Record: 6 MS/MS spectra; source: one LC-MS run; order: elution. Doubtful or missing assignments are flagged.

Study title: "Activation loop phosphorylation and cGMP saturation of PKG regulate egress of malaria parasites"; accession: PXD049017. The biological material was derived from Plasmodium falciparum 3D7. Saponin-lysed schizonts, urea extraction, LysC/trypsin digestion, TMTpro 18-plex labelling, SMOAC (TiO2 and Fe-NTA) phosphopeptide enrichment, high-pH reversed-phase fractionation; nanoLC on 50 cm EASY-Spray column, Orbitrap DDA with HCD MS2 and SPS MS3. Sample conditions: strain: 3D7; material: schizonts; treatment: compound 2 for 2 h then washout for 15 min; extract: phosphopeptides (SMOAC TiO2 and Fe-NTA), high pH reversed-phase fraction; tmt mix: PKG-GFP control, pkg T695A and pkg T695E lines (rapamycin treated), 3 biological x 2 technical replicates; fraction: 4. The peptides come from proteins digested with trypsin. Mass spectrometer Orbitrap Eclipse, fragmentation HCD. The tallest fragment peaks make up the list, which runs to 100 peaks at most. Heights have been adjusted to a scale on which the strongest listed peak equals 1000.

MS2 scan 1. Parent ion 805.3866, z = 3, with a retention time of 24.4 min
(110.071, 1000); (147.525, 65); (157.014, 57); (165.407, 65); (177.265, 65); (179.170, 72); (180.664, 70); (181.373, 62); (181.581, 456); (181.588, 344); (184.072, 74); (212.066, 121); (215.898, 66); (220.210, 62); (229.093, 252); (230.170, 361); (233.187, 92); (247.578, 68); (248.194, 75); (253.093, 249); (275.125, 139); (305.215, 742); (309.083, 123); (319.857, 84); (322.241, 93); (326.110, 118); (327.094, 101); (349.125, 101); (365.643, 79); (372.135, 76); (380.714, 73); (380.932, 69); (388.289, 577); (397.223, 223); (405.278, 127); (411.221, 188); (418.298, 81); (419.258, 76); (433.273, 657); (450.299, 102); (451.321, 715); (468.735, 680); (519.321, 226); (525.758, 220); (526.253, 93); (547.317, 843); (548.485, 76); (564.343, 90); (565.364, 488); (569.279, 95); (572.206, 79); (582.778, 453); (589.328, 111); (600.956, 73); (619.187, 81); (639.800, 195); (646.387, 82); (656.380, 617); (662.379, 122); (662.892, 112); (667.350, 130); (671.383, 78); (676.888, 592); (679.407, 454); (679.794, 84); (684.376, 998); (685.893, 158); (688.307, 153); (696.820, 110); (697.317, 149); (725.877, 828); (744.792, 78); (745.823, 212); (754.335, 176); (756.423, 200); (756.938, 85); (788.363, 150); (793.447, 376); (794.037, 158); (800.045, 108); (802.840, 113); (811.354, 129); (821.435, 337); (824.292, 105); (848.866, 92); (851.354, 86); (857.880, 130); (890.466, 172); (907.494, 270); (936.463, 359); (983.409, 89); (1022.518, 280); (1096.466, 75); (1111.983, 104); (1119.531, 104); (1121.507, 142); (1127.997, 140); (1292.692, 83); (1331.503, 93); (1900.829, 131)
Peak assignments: {"110.07": "imm(H)", "229.09": "int(NN)", "253.09": "int(HD)", "275.13": "int(HH)", "305.22": "tag ion", "405.28": "a_1", "411.22": "b_4^2+", "433.27": "b_1", "451.32": "y_1", "468.74": "b_5^2+", "519.32": "a_2", "525.76": "b_6^2+", "547.32": "b_2", "565.36": "y_2", "582.78": "b_7^2+", "639.80": "b_8^2+", "656.38": "a_3", "662.38": "y_3-NH3", "667.35": "b_3-NH3", "679.41": "y_3", "684.38": "b_3", "688.31": "b_9-NH3^2+", "696.82": "b_9^2+", "697.32": "b_9^2+ isotope", "745.82": "b_10-NH3^2+", "754.34": "b_10^2+", "788.36": "y_11-H2O^2+", "793.45": "y_4", "802.84": "b_11-NH3^2+", "811.35": "b_11^2+", "821.44": "b_4", "890.47": "y_5-NH3", "907.49": "y_5", "936.46": "b_5", "1022.52": "y_6", "1119.53": "y_7-NH3"}
Candidate: [TMTpro]-QNHHDNNNNDNNNNK[TMTpro], almost certain, 99%
Elemental formula: C83[13C]14H150N32[15N]4O36
Share of listed intensity explained: 59%
Organism: Plasmodium falciparum
Residues whose order the peaks leave open: none

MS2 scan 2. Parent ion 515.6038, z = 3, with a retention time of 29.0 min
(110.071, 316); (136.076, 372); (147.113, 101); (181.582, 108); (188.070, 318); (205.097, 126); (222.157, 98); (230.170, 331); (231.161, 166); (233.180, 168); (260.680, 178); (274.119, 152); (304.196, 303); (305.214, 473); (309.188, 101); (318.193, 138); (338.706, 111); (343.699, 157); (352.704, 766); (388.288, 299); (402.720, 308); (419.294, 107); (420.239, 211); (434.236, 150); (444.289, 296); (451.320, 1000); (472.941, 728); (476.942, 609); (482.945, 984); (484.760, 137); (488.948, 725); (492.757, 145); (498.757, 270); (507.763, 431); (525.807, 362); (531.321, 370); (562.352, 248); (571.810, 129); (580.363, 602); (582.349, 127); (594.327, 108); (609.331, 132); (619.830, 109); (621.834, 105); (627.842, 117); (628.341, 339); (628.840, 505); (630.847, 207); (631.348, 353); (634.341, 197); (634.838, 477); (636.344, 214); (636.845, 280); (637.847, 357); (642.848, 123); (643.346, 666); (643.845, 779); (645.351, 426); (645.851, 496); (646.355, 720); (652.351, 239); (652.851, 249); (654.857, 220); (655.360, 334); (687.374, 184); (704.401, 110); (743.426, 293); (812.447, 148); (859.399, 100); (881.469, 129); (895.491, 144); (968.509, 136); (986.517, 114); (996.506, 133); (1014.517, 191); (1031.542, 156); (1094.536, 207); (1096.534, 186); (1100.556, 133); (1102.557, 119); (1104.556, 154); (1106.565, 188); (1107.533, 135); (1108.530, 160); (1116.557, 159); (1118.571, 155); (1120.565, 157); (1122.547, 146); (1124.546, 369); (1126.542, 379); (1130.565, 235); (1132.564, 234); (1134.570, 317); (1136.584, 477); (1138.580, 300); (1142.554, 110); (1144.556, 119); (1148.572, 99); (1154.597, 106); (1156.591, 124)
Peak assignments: {"136.08": "imm(Y)", "231.16": "b_1^2+", "305.21": "tag ion", "309.19": "b_3-H2O^2+", "318.19": "b_3^2+", "352.70": "b_4-H3PO4^2+", "434.24": "b_5-H3PO4^2+", "451.32": "y_1", "482.95": "parent-H3PO4^3+", "498.76": "b_6-H3PO4^2+", "531.32": "b_2-NH3", "562.35": "y_2-H2O", "580.36": "y_2", "704.40": "b_4-H3PO4", "743.43": "y_3", "812.45": "y_4-H3PO4", "986.52": "y_6-H3PO4", "996.51": "b_6-H3PO4"}
Candidate: [TMTpro]-RSSS[Phospho]YEK[TMTpro], more likely than not, 70% or [TMTpro]-RSS[Phospho]SYEK[TMTpro], less likely, 25%
Organism: Plasmodium falciparum

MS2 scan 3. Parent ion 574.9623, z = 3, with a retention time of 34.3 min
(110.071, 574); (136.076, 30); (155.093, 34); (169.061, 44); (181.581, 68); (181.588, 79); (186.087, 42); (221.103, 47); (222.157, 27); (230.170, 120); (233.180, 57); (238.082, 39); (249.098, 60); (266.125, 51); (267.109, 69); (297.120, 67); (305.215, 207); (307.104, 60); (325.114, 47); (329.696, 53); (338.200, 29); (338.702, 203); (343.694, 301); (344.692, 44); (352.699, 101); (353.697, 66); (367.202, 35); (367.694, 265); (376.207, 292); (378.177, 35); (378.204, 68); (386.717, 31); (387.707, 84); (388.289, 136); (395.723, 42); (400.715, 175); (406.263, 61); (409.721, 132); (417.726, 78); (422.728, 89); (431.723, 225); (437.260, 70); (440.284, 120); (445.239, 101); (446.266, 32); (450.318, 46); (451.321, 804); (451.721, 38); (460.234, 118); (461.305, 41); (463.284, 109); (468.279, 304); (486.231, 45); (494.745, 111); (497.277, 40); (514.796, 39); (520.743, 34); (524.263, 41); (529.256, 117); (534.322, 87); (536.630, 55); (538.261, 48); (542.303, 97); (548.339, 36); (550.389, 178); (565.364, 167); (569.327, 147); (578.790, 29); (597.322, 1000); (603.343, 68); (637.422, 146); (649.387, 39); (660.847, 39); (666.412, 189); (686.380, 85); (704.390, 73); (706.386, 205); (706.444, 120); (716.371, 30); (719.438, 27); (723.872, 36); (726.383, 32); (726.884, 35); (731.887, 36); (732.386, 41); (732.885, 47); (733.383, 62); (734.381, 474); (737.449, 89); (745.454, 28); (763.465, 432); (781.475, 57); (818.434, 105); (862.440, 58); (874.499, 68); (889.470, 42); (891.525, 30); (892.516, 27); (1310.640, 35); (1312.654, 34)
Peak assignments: {"110.07": "imm(H)", "136.08": "imm(Y)", "186.09": "int(QG)", "249.10": "int(EH-H2O)", "266.13": "int(HQ)", "267.11": "int(EH)", "305.22": "tag ion", "367.69": "b_3^2+", "431.72": "b_4^2+", "440.28": "a_1", "446.27": "y_6-H3PO4^2+", "451.32": "y_1", "451.72": "b_5-NH3^2+", "460.23": "b_5^2+", "468.28": "b_1", "494.75": "b_6-H3PO4^2+", "514.80": "y_7-H3PO4^2+", "538.26": "b_7-H3PO4^2+", "542.30": "parent-H3PO4^3+", "550.39": "y_2", "569.33": "a_2", "597.32": "b_2", "637.42": "y_3", "706.39": "a_3", "706.44": "y_4-H3PO4", "716.37": "b_3-H2O", "734.38": "b_3", "763.47": "y_5-H3PO4", "862.44": "b_4", "891.53": "y_6-H3PO4"}
Candidate: [TMTpro]-YEHQGS[Phospho]SVK[TMTpro], almost certain, 99%
Elemental formula: C60[13C]14H118N15[15N]4O25P
Share of listed intensity explained: 54%
Organism: Plasmodium falciparum
Residues whose order the peaks leave open: none

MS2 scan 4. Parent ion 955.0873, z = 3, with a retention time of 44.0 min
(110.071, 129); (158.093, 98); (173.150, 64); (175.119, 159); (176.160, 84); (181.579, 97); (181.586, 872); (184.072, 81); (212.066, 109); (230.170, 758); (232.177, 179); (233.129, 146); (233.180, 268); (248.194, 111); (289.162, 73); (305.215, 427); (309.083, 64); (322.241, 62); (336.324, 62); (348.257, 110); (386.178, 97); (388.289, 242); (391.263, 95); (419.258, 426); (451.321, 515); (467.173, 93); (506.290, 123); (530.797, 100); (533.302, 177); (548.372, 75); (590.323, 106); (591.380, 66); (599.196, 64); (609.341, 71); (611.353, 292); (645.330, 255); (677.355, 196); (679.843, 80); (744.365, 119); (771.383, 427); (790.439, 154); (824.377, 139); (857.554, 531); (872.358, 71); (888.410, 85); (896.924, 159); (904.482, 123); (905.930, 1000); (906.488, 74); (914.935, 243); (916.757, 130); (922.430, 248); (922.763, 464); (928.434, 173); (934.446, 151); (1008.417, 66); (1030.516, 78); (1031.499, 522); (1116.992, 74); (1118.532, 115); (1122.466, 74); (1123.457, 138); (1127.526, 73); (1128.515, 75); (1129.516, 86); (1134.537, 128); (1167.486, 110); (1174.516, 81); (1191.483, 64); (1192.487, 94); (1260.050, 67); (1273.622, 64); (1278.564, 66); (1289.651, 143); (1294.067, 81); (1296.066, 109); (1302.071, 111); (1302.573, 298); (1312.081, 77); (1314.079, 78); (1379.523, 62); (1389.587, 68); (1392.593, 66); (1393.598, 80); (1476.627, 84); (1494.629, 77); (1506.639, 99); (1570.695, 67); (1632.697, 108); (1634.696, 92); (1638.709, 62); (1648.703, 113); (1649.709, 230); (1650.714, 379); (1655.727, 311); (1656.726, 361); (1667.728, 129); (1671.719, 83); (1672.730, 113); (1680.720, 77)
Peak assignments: {"305.22": "tag ion", "386.18": "int(RND)", "391.26": "a_1", "419.26": "b_1", "451.32": "y_1", "530.80": "b_7^2+", "533.30": "b_2", "590.32": "b_3", "611.35": "y_2", "645.33": "b_9^2+", "677.36": "b_4", "679.84": "b_10-H3PO4^2+", "744.37": "b_11-H3PO4^2+", "771.38": "y_3", "790.44": "b_5", "824.38": "b_12-H3PO4^2+", "904.48": "b_6", "922.43": "parent-H3PO4^3+", "922.76": "parent-H3PO4^3+ isotope", "934.45": "y_4", "1031.50": "y_5", "1116.99": "y_16-H3PO4^2+", "1118.53": "y_6", "1278.56": "y_7", "1289.65": "b_9", "1389.59": "y_8-H2O", "1476.63": "y_9-H3PO4"}
Candidate: [TMTpro]-NNGSINRNDS[Phospho]EC[Carbamidomethyl]SPYC[Carbamidomethyl]C[Carbamidomethyl]K[TMTpro], almost certain, 99%
Elemental formula: C99[13C]14H182N31[15N]4O43PS3
Share of listed intensity explained: 34%
Organism: Plasmodium falciparum
Residues whose order the peaks leave open: N8-D9, S10-E11

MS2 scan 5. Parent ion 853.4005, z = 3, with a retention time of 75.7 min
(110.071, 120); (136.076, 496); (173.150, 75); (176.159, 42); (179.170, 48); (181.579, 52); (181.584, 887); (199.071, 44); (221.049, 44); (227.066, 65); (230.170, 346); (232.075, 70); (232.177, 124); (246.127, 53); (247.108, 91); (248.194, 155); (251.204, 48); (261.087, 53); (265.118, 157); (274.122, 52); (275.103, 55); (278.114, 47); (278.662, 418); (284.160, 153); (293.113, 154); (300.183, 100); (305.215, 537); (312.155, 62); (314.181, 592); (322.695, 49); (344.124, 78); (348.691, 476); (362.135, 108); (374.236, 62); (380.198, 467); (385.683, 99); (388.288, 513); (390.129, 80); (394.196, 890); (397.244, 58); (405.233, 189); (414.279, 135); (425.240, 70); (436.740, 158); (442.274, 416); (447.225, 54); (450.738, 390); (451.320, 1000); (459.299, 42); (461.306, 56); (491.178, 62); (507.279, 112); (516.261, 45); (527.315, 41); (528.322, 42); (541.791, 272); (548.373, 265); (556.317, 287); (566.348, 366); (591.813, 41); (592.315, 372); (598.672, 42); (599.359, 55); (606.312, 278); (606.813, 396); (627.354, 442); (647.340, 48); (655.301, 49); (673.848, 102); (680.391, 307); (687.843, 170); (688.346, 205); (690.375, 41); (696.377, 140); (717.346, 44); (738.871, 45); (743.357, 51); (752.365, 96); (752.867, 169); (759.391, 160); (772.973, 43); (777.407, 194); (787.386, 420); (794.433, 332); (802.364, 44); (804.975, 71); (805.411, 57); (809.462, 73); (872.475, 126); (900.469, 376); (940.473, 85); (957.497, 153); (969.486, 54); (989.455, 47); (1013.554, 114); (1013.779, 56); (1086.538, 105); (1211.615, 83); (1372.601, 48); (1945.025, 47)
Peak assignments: {"110.07": "imm(H)", "136.08": "imm(Y)", "232.08": "int(AC[Carbamidomethyl])", "246.13": "int(C[Carbamidomethyl]L-CO)", "265.12": "int(EY-CO)", "274.12": "int(C[Carbamidomethyl]L)", "275.10": "int(EY-H2O)", "278.11": "int(YN)", "278.66": "b_2^2+", "293.11": "int(EY)", "305.22": "tag ion", "314.18": "b_3^2+", "385.68": "b_4-NH3^2+", "394.20": "b_4^2+", "414.28": "a_1", "442.27": "b_1", "450.74": "b_5^2+", "451.32": "y_1", "507.28": "b_6^2+", "528.32": "a_2", "541.79": "b_7-H3PO4^2+", "556.32": "b_2", "566.35": "y_2", "599.36": "a_3", "606.31": "b_8-H3PO4^2+", "606.81": "b_8-H3PO4^2+ isotope", "627.35": "b_3", "655.30": "b_8^2+", "680.39": "y_3", "687.84": "b_9-H3PO4^2+", "688.35": "b_9-H3PO4^2+ isotope", "752.37": "b_10-H3PO4^2+", "752.87": "b_10-H3PO4^2+ isotope", "759.39": "a_4", "777.41": "y_4-NH3", "787.39": "b_4", "794.43": "y_4", "872.48": "a_5", "900.47": "b_5", "940.47": "y_5-NH3", "957.50": "y_5", "1013.55": "b_6", "1086.54": "y_6", "1211.62": "b_8-H3PO4"}
Candidate: [TMTpro]-HNAC[Carbamidomethyl]LIS[Phospho]EYEYNNDK[TMTpro], almost certain, 99%
Elemental formula: C95[13C]14H167N24[15N]4O38PS
Share of listed intensity explained: 62%
Organism: Plasmodium falciparum
Residues whose order the peaks leave open: S7-E8

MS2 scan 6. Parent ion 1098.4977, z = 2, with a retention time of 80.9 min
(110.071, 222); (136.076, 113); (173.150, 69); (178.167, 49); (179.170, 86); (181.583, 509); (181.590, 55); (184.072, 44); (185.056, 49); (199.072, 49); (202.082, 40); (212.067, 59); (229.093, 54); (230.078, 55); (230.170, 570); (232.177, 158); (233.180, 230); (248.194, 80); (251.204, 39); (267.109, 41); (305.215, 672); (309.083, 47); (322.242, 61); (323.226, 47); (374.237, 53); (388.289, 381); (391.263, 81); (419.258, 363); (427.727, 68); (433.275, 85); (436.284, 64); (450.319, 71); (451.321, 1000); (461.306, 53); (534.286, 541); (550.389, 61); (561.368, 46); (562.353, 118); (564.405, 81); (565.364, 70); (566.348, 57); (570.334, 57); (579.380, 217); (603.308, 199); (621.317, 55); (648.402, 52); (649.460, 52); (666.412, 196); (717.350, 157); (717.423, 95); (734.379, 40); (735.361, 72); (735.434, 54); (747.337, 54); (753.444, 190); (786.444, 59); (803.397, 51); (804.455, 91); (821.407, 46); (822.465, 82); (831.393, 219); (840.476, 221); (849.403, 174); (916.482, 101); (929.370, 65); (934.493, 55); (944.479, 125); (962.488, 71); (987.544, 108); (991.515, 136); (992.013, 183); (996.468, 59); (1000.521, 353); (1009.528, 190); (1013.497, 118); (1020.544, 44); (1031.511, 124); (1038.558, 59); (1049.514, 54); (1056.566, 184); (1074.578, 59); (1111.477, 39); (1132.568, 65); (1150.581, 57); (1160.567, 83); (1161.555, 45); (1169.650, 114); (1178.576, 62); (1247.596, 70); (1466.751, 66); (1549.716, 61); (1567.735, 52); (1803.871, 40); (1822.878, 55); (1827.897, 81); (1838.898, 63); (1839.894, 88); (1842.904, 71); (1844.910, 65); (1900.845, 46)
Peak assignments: {"305.22": "tag ion", "391.26": "a_1", "419.26": "b_1", "451.32": "y_1", "534.29": "b_2", "561.37": "y_2-H2O", "562.35": "y_2-NH3", "579.38": "y_2", "603.31": "b_3-H3PO4", "648.40": "y_3-H2O", "666.41": "y_3", "717.35": "b_4-H3PO4", "735.43": "y_4-H2O", "753.44": "y_4", "822.47": "y_5-H2O", "831.39": "b_5-H3PO4", "840.48": "y_5", "929.37": "b_5", "944.48": "b_6-H3PO4", "987.54": "y_6", "1049.51": "parent-H3PO4^2+", "1056.57": "y_7-H3PO4", "1111.48": "b_7-H3PO4", "1169.65": "y_8-H3PO4"}
Candidate: [TMTpro]-NDS[Phospho]NNLS[Phospho]FSSSQK[TMTpro], more likely than not, 80% or [TMTpro]-NDS[Phospho]NNLSFS[Phospho]SSQK[TMTpro], less likely, 15%
Organism: Plasmodium falciparum